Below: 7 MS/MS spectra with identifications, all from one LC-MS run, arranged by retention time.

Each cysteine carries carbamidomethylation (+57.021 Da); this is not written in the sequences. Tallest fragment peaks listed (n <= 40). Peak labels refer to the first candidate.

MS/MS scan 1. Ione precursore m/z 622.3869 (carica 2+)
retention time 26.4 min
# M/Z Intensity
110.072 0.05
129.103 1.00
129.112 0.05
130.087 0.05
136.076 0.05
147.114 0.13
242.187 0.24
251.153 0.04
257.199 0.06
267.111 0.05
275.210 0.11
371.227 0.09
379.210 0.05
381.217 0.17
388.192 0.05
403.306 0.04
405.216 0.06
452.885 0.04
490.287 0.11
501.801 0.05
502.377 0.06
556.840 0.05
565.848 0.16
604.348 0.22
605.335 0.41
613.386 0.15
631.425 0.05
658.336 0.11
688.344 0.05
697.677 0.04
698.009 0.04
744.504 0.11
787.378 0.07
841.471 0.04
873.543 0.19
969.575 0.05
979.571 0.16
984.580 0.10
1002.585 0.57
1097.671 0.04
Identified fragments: 129.103 -> y1-H2O, 130.087 -> y1-NH3, 147.114 -> y1, 242.187 -> b2, 257.199 -> y2-H2O, 275.210 -> y2, 371.227 -> b3, 403.306 -> y3, 501.801 -> y8 2+, 502.377 -> y4, 556.840 -> y9-H2O 2+, 565.848 -> y9 2+, 613.386 -> p-H2O 2+, 631.425 -> y5, 744.504 -> y6, 841.471 -> b7, 873.543 -> y7, 969.575 -> b8, 984.580 -> y8-H2O, 1002.585 -> y8, 1097.671 -> b9
Call: LKEEIEVKKK
Match confidence: 0.99

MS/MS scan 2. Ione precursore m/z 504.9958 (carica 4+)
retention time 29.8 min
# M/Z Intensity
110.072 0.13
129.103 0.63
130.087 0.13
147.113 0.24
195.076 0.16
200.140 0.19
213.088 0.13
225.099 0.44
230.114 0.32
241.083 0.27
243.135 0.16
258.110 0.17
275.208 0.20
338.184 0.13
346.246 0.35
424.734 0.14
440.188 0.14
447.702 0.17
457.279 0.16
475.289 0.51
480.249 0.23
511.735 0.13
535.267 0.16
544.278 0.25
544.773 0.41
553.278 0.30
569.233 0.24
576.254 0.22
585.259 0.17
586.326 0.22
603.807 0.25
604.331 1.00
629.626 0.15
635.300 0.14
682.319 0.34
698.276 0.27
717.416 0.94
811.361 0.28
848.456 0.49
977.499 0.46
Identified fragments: 110.072 -> imm(H), 129.103 -> y1-H2O, 130.087 -> y1-NH3, 147.113 -> y1, 200.140 -> AK internal, 225.099 -> SH internal, 230.114 -> TQ internal, 243.135 -> LE internal, 258.110 -> QE internal, 275.208 -> y2, 338.184 -> b3, 346.246 -> y3, 424.734 -> y7 2+, 440.188 -> SHSQ internal, 447.702 -> b8-H2O 2+, 457.279 -> y4-H2O, 475.289 -> y4, 480.249 -> y8-H2O 2+, 511.735 -> b9-H2O 2+, 535.267 -> b5-H2O, 544.278 -> y9-H2O 2+, 544.773 -> y9-NH3 2+, 553.278 -> b5, 576.254 -> b10-H2O 2+, 585.259 -> b10 2+, 586.326 -> y5-H2O, 603.807 -> y10 2+, 604.331 -> y5, 635.300 -> y16 3+, 682.319 -> b6, 717.416 -> y6, 811.361 -> b7, 848.456 -> y7, 977.499 -> y8
Call: ISHSQEETQEMLEEAKK
Match confidence: 0.99

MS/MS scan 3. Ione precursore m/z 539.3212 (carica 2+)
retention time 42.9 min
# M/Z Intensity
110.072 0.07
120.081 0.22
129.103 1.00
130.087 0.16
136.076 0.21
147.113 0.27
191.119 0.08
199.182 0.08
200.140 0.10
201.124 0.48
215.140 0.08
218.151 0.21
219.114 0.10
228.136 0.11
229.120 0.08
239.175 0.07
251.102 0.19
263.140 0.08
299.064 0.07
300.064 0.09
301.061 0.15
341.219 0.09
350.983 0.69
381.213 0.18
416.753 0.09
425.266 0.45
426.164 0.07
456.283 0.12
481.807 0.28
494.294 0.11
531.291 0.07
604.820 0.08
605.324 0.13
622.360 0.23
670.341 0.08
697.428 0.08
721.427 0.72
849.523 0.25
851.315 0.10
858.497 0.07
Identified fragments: 129.103 -> y1-H2O, 130.087 -> y1-NH3, 136.076 -> imm(Y), 147.113 -> y1, 200.140 -> y2-H2O, 201.124 -> a2, 218.151 -> y2, 228.136 -> VQ internal, 229.120 -> b2, 341.219 -> VQL internal, 381.213 -> y3, 416.753 -> y7-NH3 2+, 425.266 -> y7 2+, 456.283 -> b4, 481.807 -> y8 2+, 494.294 -> y4, 622.360 -> y5, 697.428 -> b6, 721.427 -> y6, 849.523 -> y7
Call: DLKVQLYAK
Match confidence: 0.99

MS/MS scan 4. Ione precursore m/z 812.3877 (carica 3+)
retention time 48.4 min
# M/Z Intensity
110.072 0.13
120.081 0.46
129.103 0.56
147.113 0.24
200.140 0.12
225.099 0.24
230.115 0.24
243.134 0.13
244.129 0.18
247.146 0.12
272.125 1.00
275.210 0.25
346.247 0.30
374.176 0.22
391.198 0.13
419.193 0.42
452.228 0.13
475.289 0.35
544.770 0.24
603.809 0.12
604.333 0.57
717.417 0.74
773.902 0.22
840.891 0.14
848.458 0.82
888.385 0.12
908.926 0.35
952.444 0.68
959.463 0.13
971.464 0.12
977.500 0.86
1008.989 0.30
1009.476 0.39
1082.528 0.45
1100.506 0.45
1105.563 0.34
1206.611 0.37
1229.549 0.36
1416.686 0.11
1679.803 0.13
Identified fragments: 110.072 -> imm(H), 120.081 -> imm(F), 129.103 -> y1-H2O, 147.113 -> y1, 200.140 -> AK internal, 225.099 -> SH internal, 230.115 -> TQ internal, 243.134 -> LE internal, 244.129 -> a3, 247.146 -> VF internal, 272.125 -> b3, 275.210 -> y2, 346.247 -> y3, 374.176 -> EML internal, 391.198 -> a4, 419.193 -> b4, 475.289 -> y4, 544.770 -> y9-NH3 2+, 603.809 -> y10 2+, 604.333 -> y5, 717.417 -> y6, 848.458 -> y7, 908.926 -> y15 2+, 952.444 -> y16 2+, 971.464 -> b9, 977.500 -> y8, 1008.989 -> y17 2+, 1082.528 -> y18 2+, 1100.506 -> b10, 1105.563 -> y9, 1206.611 -> y10, 1229.549 -> b11
Call: GDVFISHSQEETQEMLEEAKK
Match confidence: 0.99

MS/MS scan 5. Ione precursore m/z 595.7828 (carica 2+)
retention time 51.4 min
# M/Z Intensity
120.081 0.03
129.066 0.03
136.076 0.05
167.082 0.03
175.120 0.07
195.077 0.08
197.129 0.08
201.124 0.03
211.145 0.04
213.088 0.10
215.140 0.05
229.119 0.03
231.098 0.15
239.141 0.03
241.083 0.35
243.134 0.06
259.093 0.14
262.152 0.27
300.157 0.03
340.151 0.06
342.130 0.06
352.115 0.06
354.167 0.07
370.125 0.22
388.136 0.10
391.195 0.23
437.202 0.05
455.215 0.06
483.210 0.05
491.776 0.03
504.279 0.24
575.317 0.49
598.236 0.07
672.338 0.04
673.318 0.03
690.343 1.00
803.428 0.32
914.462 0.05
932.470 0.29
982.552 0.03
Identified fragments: 175.120 -> y1, 201.124 -> ID-CO internal, 215.140 -> EI-CO internal, 229.119 -> ID internal, 231.098 -> a2, 241.083 -> b2-H2O, 243.134 -> EI internal, 259.093 -> b2, 262.152 -> y2, 300.157 -> IDA internal, 370.125 -> b3-H2O, 388.136 -> b3, 391.195 -> y3, 483.210 -> b4-H2O, 504.279 -> y4, 575.317 -> y5, 598.236 -> b5-H2O, 672.338 -> y6-H2O, 673.318 -> y6-NH3, 690.343 -> y6, 803.428 -> y7, 914.462 -> y8-H2O, 932.470 -> y8
Call: Q[+0.9840]EEIDALESR
Match confidence: 0.99

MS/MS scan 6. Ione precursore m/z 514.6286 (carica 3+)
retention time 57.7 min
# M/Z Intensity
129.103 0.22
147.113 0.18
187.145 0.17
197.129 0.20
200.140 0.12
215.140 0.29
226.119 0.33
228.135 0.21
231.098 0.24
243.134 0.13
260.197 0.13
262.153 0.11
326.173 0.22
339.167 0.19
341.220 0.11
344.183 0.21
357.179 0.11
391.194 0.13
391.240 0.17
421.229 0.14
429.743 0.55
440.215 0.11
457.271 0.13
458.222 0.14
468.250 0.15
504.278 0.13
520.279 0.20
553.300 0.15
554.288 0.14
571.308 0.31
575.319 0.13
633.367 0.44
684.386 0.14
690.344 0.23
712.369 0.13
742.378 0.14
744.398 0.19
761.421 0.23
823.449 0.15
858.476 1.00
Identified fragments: 129.103 -> y1-H2O, 147.113 -> y1, 187.145 -> a2, 197.129 -> b2-H2O, 200.140 -> LN-CO internal, 215.140 -> b2, 226.119 -> PQ internal, 228.135 -> LN internal, 231.098 -> TE internal, 243.134 -> EL internal, 260.197 -> y2, 326.173 -> b3-H2O, 339.167 -> ELN-H2O internal, 341.220 -> LNL internal, 344.183 -> b3, 357.179 -> ELN internal, 391.240 -> y3, 421.229 -> y7-NH3 2+, 429.743 -> y7 2+, 457.271 -> b4, 458.222 -> TELN internal, 468.250 -> PQLE internal, 520.279 -> y4, 553.300 -> b5-H2O, 554.288 -> b5-NH3, 571.308 -> b5, 633.367 -> y5, 684.386 -> b6, 712.369 -> PQLEML internal, 744.398 -> y6-NH3, 761.421 -> y6, 858.476 -> y7
Call: ITELNLPQLEMLK
Match confidence: 0.99

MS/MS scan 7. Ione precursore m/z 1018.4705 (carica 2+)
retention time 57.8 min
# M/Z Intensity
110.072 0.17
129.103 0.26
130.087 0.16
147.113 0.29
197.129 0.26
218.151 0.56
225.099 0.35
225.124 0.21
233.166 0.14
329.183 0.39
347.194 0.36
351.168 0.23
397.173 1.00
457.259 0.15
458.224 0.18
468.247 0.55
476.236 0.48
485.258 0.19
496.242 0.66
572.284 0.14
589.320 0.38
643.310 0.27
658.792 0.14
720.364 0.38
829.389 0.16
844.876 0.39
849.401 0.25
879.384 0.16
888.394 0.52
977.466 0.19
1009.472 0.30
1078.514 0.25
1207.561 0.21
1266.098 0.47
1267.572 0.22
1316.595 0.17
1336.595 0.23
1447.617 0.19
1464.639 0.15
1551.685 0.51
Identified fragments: 110.072 -> imm(H), 129.103 -> y1-H2O, 130.087 -> y1-NH3, 147.113 -> y1, 218.151 -> y2, 225.099 -> SH internal, 233.166 -> a2, 329.183 -> y3-H2O, 347.194 -> y3, 457.259 -> a4, 458.224 -> y4-H2O, 476.236 -> y4, 485.258 -> b4, 572.284 -> b5, 589.320 -> y5, 658.792 -> b11 2+, 720.364 -> y6, 829.389 -> b7, 844.876 -> y14 2+, 849.401 -> y7, 879.384 -> y15-H2O 2+, 888.394 -> y15 2+, 977.466 -> y8, 1009.472 -> p-H2O 2+, 1078.514 -> y9, 1207.561 -> y10, 1316.595 -> b11, 1336.595 -> y11, 1447.617 -> b12, 1464.639 -> y12, 1551.685 -> y13
Call: FISHSQEETQEMLEEAK
Match confidence: 0.99

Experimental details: organism=Homo sapiens. Fragmentation = HCD.